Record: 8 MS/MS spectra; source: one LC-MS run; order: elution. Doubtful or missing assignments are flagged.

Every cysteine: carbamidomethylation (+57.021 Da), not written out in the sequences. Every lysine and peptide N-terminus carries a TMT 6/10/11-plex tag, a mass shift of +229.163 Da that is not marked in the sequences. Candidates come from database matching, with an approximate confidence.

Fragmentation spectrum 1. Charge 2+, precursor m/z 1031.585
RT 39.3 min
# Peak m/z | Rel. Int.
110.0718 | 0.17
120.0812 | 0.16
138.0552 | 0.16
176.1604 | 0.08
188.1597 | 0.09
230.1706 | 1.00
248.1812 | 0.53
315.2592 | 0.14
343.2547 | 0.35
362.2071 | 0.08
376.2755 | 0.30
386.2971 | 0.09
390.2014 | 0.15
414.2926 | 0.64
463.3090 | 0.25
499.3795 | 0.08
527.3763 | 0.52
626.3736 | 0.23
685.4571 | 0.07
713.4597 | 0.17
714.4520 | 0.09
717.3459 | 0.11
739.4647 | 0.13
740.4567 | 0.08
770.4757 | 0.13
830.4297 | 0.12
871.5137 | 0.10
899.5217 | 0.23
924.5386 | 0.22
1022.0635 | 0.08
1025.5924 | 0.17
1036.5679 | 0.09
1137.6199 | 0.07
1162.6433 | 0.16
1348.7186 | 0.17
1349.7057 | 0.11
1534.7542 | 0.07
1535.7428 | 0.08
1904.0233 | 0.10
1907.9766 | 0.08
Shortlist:
1) LALWGEHTGQLYSK as its M+1 isotope	near certain, 99%
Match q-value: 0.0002
Species: Homo sapiens
Precursor neutral mass: 2061.155 Da (M+1 peak)
Residues whose order the peaks leave open: G9-Q10
Ion assignments:
| m/z | ion |
|---|---|
| 110.0718 | Imm-H |
| 230.1706 | cleaved tag |
| 315.2592 | a1 |
| 343.2547 | b1 |
| 376.2755 | y1 |
| 386.2971 | a2 |
| 414.2926 | b2 |
| 463.3090 | y2 |
| 499.3795 | a3 |
| 527.3763 | b3 |
| 626.3736 | y3 |
| 685.4571 | a4 |
| 713.4597 | b4 |
| 739.4647 | y4 |
| 770.4757 | b5 |
| 899.5217 | b6 |
| 924.5386 | y6 |
| 1022.0635 | p-H2O^2+ |
| 1025.5924 | y7 |
| 1036.5679 | b7 |
| 1137.6199 | b8 |
| 1162.6433 | y8 |
| 1348.7186 | y10 |

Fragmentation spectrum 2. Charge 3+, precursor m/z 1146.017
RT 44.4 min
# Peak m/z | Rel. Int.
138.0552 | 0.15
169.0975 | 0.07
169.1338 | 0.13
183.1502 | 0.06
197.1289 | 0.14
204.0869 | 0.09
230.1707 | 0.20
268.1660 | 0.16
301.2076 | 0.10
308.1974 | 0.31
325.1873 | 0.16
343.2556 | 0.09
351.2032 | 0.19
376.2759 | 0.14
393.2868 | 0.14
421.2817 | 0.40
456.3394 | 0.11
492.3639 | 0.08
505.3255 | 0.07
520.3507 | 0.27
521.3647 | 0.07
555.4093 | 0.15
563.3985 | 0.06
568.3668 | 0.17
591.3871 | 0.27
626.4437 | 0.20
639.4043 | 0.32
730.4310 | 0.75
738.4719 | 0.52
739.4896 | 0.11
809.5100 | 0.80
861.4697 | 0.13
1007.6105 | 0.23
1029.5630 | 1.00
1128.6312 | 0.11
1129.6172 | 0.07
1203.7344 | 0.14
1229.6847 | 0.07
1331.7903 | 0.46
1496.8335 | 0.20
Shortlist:
1) APAVAVAPTPVQP(ox)PIIVAPVATVPAMPQEK as its M+2 isotope	toss-up, 45%
2) APAVAVAPTPVQPP(ox)IIVAPVATVPAMPQEK as its M+2 isotope	toss-up, 45%
3) none of these	long shot, 10%
Species: Homo sapiens
Precursor neutral mass: 3435.029 Da (M+2 peak)
Ion assignments (best match):
| m/z | ion |
|---|---|
| 169.0975 | internal PA |
| 169.1338 | internal PV-CO |
| 197.1289 | internal PV |
| 230.1707 | cleaved tag |
| 268.1660 | internal PAV |
| 301.2076 | b1 |
| 325.1873 | internal PVQ |
| 376.2759 | y1 |
| 568.3668 | b4 |
| 591.3871 | internal PIIVAP |
| 639.4043 | b5 |
| 730.4310 | y4 |
| 738.4719 | b6 |
| 809.5100 | b7 |
| 861.4697 | y5 |
| 1007.6105 | b9 |
| 1029.5630 | y7 |
| 1128.6312 | y8 |
| 1203.7344 | b11 |
| 1229.6847 | y9 |
| 1331.7903 | b12 |
| 1496.8335 | y12 |

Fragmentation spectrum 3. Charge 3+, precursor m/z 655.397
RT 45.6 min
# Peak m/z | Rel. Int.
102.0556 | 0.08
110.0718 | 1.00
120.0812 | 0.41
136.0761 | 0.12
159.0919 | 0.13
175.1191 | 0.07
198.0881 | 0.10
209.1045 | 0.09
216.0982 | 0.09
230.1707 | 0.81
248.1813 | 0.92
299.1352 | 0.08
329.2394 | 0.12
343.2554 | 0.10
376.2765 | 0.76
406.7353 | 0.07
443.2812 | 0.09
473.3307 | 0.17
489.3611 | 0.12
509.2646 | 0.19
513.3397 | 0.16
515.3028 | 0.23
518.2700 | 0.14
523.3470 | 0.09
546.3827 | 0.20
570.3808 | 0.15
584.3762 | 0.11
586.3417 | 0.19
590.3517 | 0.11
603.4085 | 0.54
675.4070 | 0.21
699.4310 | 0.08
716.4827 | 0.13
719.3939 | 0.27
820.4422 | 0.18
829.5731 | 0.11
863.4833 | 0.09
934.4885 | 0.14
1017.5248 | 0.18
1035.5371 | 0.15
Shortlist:
1) VNFETNTVLLGGLK as its M+1 isotope	near certain, 99%
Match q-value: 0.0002
Species: Homo sapiens
Precursor neutral mass: 1963.169 Da (M+1 peak)
Residues whose order the peaks leave open: none
Ion assignments:
| m/z | ion |
|---|---|
| 102.0556 | Imm-E |
| 120.0812 | Imm-F |
| 230.1707 | cleaved tag |
| 329.2394 | b1 |
| 376.2765 | y1 |
| 443.2812 | b2 |
| 489.3611 | y2 |
| 546.3827 | y3 |
| 590.3517 | b3 |
| 603.4085 | y4 |
| 716.4827 | y5 |
| 719.3939 | b4 |
| 820.4422 | b5 |
| 829.5731 | y6 |
| 934.4885 | b6 |
| 1017.5248 | b7-H2O |
| 1035.5371 | b7 |

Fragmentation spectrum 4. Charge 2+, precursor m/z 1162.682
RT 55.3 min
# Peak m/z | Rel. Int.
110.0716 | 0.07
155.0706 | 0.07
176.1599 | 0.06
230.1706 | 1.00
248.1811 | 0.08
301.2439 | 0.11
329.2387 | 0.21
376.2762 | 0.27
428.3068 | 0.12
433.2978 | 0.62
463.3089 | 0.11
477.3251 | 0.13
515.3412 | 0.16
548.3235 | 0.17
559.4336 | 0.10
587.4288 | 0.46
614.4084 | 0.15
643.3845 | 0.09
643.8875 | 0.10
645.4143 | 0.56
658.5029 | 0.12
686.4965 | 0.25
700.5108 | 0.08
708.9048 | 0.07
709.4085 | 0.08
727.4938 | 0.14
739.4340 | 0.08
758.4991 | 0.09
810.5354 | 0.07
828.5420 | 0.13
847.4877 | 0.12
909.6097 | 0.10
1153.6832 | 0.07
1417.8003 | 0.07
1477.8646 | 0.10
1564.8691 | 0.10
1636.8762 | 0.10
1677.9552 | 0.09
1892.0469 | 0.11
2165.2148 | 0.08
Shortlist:
1) KVPELMEMFLPATK as its M+3 isotope	very likely, 90%
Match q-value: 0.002
Species: Homo sapiens
Precursor neutral mass: 2323.349 Da (M+3 peak)
Residues whose order the peaks leave open: P3-E7, P11-A12
Ion assignments:
| m/z | ion |
|---|---|
| 230.1706 | cleaved tag |
| 376.2762 | y1 |
| 477.3251 | y2 |
| 559.4336 | a1 |
| 587.4288 | b1 |
| 643.3845 | b7^2+ |
| 643.8875 | b7^2+ iso1 |
| 645.4143 | y4 |
| 658.5029 | a2 |
| 686.4965 | b2 |
| 708.9048 | b8^2+ |
| 709.4085 | b8^2+ iso1 |
| 758.4991 | y5 |

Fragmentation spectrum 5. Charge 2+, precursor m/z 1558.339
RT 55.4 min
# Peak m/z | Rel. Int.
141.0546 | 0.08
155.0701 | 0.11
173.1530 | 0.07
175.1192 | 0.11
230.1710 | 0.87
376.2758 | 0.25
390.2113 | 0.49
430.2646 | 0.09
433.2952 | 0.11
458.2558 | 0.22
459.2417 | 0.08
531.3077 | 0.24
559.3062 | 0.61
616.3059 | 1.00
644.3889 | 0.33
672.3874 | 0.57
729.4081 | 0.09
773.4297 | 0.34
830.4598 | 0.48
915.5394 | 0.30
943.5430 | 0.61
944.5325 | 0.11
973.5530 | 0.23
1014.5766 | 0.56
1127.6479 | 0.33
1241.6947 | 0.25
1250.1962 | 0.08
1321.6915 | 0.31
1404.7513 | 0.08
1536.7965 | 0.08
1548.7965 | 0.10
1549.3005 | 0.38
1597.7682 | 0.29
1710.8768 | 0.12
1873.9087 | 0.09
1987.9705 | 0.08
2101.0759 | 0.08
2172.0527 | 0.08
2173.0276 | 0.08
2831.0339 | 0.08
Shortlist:
1) GGNTLTGLALNYIFENSFKPEAGSR as its M+1 isotope	near certain, 99%
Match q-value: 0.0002
Species: Homo sapiens
Precursor neutral mass: 3114.663 Da (M+1 peak)
Residues whose order the peaks leave open: G1-N3, I13-E15, N16-F18, P20-E21, A22-S24
Ion assignments:
| m/z | ion |
|---|---|
| 175.1192 | y1 |
| 230.1710 | cleaved tag |
| 390.2113 | y4 |
| 430.2646 | a3 |
| 458.2558 | b3 |
| 531.3077 | a4 |
| 559.3062 | b4 |
| 616.3059 | y6 |
| 644.3889 | a5 |
| 672.3874 | b5 |
| 773.4297 | b6 |
| 830.4598 | b7 |
| 915.5394 | a8 |
| 943.5430 | b8 |
| 973.5530 | y7 |
| 1014.5766 | b9 |
| 1127.6479 | b10 |
| 1241.6947 | b11 |
| 1250.1962 | b19^2+ |
| 1321.6915 | y10 |
| 1404.7513 | b12 |
| 1549.3005 | p-NH3^2+ |
| 1710.8768 | y13 |
| 1987.9705 | y15 |
| 2101.0759 | y16 |

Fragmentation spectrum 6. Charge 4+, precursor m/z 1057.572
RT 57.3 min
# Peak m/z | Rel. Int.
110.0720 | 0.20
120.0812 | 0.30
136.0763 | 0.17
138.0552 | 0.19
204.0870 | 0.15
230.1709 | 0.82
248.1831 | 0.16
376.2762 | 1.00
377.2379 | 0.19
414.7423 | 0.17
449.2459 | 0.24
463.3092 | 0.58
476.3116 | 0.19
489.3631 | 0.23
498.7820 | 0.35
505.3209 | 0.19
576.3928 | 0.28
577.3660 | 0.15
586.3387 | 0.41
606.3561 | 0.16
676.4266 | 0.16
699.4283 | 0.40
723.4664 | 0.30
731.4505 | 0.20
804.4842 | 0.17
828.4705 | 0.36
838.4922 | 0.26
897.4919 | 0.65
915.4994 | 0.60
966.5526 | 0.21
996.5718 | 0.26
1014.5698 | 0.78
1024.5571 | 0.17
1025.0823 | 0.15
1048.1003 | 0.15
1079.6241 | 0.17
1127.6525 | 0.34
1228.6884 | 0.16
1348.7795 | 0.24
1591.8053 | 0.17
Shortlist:
1) LDQIESVITATSANTQLVLETLAQM(ox)DDLQDFLSK as its M+2 isotope	likely, 80%
2) LDQIESVITATSAN(deam)TQLVLETLAQM(ox)DDLQDFLSK as its M+1 isotope	long shot, 5%
3) none of these	long shot, 15%
Species: Homo sapiens
Precursor neutral mass: 4226.259 Da (M+2 peak)
Ion assignments (best match):
| m/z | ion |
|---|---|
| 120.0812 | Imm-F |
| 230.1709 | cleaved tag |
| 376.2762 | y1 |
| 463.3092 | y2 |
| 576.3928 | y3 |
| 586.3387 | b3 |
| 699.4283 | b4 |
| 723.4664 | y4 |
| 828.4705 | b5 |
| 838.4922 | y5 |
| 897.4919 | b6-H2O |
| 915.4994 | b6 |
| 966.5526 | y6 |
| 996.5718 | b7-H2O |
| 1014.5698 | b7 |
| 1079.6241 | y7 |
| 1127.6525 | b8 |
| 1228.6884 | b9 |

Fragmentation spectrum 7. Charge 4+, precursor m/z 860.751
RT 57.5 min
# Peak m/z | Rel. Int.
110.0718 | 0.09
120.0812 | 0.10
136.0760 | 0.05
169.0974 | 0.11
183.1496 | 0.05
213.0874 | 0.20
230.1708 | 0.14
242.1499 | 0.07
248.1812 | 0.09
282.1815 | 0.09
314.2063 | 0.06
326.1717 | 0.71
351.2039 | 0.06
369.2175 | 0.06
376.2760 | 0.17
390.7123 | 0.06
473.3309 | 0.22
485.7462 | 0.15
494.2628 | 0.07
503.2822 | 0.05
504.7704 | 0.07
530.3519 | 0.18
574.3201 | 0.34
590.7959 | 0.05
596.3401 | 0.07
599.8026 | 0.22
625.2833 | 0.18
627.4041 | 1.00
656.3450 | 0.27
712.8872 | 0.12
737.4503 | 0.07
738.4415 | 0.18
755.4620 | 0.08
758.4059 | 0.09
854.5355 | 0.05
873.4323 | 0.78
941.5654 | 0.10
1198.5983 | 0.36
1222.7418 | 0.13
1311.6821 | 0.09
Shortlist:
1) WSAPSDPLDILIAGLIPDIPALSVQPGPK as its M+1 isotope	near certain, 99%
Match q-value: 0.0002
Species: Homo sapiens
Precursor neutral mass: 3438.975 Da (M+1 peak)
Residues whose order the peaks leave open: W1-S2, P4-S5, P7-D9, L11-I19, P20-L22
Ion assignments:
| m/z | ion |
|---|---|
| 169.0974 | internal AP |
| 213.0874 | internal DP |
| 230.1708 | cleaved tag |
| 242.1499 | internal IAG |
| 282.1815 | internal IPA |
| 314.2063 | y4^2+ |
| 326.1717 | internal DPL |
| 369.2175 | internal PALS |
| 376.2760 | y1 |
| 473.3309 | y2 |
| 494.2628 | internal PDIPA |
| 503.2822 | b2 |
| 530.3519 | y3 |
| 574.3201 | b3 |
| 596.3401 | internal PALSVQ |
| 625.2833 | internal PSDPLD |
| 627.4041 | y4 |
| 738.4415 | y5-NH3 |
| 755.4620 | y5 |
| 758.4059 | b5 |
| 854.5355 | y6 |
| 873.4323 | b6 |
| 941.5654 | y7 |
| 1198.5983 | b9 |
| 1222.7418 | y10 |
| 1311.6821 | b10 |

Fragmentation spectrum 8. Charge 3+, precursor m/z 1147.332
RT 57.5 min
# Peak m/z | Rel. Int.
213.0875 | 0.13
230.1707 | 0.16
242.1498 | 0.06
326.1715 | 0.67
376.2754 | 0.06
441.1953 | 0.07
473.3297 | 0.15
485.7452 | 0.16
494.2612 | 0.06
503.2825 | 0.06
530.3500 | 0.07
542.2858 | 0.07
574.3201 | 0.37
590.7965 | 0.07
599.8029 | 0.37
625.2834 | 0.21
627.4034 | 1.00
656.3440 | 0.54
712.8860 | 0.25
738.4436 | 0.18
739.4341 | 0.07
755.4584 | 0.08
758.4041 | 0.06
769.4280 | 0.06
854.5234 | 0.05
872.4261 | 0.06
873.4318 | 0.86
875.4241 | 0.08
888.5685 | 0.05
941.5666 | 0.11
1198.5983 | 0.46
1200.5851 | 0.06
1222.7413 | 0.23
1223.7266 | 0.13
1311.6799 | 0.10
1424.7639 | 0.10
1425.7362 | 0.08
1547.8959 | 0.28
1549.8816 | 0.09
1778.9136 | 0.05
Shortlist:
1) WSAPSDPLDILIAGLIPDIPALSVQPGPK as its M+1 isotope	near certain, 99%
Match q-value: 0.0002
Species: Homo sapiens
Precursor neutral mass: 3438.974 Da (M+1 peak)
Residues whose order the peaks leave open: W1-S2, P4-S5, P7-D9, I12-I16, P17-I19, P20-L22
Ion assignments:
| m/z | ion |
|---|---|
| 213.0875 | internal DP |
| 230.1707 | cleaved tag |
| 242.1498 | internal IAG |
| 326.1715 | internal DPL |
| 376.2754 | y1 |
| 441.1953 | internal DPLD |
| 473.3297 | y2 |
| 494.2612 | internal PDIPA |
| 503.2825 | b2 |
| 530.3500 | y3 |
| 574.3201 | b3 |
| 625.2834 | internal PSDPLD |
| 627.4034 | y4 |
| 755.4584 | y5 |
| 758.4041 | b5 |
| 854.5234 | y6 |
| 873.4318 | b6 |
| 941.5666 | y7 |
| 1198.5983 | b9 |
| 1222.7413 | y10 |
| 1311.6799 | b10 |
| 1424.7639 | b11 |
| 1547.8959 | y13 |

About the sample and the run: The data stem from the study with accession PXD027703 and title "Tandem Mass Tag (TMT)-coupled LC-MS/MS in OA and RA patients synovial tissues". The sample is from Homo sapiens. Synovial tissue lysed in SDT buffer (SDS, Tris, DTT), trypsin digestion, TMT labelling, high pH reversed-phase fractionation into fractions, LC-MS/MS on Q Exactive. Sample conditions: run type: fraction series; material: synovial tissue; mixed groups: rheumatoid arthritis pools and osteoarthritis pools; extract: high pH reversed-phase peptide fraction. Protein digestion was performed with trypsin. Fragment spectra were generated by HCD and measured on Q Exactive.